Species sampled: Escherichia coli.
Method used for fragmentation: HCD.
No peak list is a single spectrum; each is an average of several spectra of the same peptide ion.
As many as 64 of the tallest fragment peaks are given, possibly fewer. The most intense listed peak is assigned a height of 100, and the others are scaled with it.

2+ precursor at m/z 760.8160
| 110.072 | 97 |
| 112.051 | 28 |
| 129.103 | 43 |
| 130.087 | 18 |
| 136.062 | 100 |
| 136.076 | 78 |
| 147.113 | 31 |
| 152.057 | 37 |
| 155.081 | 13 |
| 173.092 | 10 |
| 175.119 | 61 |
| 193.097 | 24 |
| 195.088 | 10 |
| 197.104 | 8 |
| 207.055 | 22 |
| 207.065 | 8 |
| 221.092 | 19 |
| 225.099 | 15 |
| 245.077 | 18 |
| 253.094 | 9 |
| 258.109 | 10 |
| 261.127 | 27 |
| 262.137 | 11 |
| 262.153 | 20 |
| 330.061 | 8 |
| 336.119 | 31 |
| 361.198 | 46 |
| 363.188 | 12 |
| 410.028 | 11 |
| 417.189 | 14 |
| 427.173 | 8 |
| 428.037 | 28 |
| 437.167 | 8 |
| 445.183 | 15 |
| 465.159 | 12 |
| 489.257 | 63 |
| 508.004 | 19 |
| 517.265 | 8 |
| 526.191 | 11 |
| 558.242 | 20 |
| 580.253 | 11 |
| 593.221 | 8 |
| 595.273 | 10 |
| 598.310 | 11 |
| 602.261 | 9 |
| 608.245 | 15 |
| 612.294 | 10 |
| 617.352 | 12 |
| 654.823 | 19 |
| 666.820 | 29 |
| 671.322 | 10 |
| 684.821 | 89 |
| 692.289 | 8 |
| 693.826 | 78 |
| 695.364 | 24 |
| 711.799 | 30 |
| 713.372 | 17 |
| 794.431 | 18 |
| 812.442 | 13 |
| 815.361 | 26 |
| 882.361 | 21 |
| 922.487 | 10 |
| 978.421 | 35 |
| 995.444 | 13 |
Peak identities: 175.12 y1 | 262.15 y2 | 995.44 y9 | 526.19 b5 | 882.36 b9 | 978.42 y9-NH3 | 558.24 y10-NH3 2+ | 110.07 H immonium
Candidate: N(+0.98)GDTHLGGEDFDSR [good]
Calculated monoisotopic mass: 1519.6175 Da
Share of listed intensity explained: 18%